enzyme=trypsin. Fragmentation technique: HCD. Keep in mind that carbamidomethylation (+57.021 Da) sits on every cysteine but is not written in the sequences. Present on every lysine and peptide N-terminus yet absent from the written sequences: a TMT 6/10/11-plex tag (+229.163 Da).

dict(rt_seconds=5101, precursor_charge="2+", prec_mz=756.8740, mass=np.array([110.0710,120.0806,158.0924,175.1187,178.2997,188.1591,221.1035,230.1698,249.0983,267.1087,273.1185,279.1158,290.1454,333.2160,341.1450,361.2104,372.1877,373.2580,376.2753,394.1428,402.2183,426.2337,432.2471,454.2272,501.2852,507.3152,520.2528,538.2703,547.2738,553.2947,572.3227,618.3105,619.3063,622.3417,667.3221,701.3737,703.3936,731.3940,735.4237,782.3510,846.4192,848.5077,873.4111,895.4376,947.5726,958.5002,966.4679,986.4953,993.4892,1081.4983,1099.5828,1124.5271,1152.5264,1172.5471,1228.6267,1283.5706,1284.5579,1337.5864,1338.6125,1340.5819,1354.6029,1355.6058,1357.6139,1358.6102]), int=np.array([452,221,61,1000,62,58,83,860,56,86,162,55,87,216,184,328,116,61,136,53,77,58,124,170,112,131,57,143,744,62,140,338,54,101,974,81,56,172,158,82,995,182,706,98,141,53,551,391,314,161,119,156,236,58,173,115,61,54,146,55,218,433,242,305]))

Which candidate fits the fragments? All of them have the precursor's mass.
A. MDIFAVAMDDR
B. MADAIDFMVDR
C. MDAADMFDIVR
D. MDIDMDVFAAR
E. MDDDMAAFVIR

Option B: MADAIDFMVDR. The number of matched b and y ions is 5 for A, 18 for B, 8 for C, 4 for D and 4 for E.

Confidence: 0.99
Peaks accounted for: {"175.1187": "y1", "290.1454": "y2", "520.2528": "y4", "667.3221": "y5", "782.3510": "y6", "895.4376": "y7", "966.4679": "y8", "1081.4983": "y9", "1152.5264": "y10", "361.2104": "b1", "432.2471": "b2", "547.2738": "b3", "618.3105": "b4", "731.3940": "b5", "846.4192": "b6", "993.4892": "b7", "1124.5271": "b8", "1338.6125": "b10", "158.0924": "y1-NH3", "273.1185": "y2-NH3", "372.1877": "y3-NH3", "333.2160": "a1", "279.1158": "internal-FM", "394.1428": "internal-DFM", "120.0806": "Imm-F", "230.1698": "intact tag"}